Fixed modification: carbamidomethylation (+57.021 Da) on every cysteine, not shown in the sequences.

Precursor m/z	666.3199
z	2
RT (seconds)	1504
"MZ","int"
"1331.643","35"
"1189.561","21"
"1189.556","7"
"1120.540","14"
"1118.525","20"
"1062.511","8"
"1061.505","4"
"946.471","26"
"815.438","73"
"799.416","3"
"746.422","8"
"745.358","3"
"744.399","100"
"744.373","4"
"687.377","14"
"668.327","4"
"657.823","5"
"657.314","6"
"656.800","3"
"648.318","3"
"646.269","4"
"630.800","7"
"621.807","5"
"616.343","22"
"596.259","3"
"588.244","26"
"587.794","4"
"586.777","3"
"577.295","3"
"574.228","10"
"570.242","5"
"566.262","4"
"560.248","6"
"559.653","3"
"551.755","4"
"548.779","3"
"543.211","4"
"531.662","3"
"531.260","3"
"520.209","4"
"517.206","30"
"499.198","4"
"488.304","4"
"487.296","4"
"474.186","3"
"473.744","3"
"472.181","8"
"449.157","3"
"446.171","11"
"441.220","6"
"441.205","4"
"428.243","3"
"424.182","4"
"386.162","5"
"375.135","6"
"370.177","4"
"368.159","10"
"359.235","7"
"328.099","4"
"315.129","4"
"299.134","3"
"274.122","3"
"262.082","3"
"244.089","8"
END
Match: AAAGDMAGAEQALR
Reliability: almost certain, 99%
Modifications: none
Calculated mass: 1330.6299 Da
Error: -3.5 ppm
Bond coverage: 11 of 13
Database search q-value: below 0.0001
Protein match: Cytochrome c-type biogenesis protein ccmI (CCNA_02850, A0A0H3CBP2)
Residues: 166-179
Order not fixed by the main ion series: A12-R14
Fragment matches: 315.129: int AAGD; 359.235: y3; 368.159: b5-H2O; 375.135: int AGDM; 386.162: b5; 473.744: y9++; 487.296: y4; 499.198: b6-H2O; 517.206: b6; 531.260: y10++; 560.248: a7; 570.242: b7-H2O; 586.777: y12-NH3++; 588.244: b7; 616.343: y5; 621.807: y13-H2O++; 630.800: y13++; 657.314: prec-H2O++; 687.377: y6; 744.399: y7; 815.438: y8; 946.471: y9; 1061.505: y10; 1118.525: y11; 1189.561: y12; 1331.643: prec

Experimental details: The biological source of the sample is Caulobacter vibrioides NA1000. Conditions of this sample: strain: NA1000; medium: PYE. Enzymatic digestion was performed using trypsin. Source instrument: timsTOF Pro.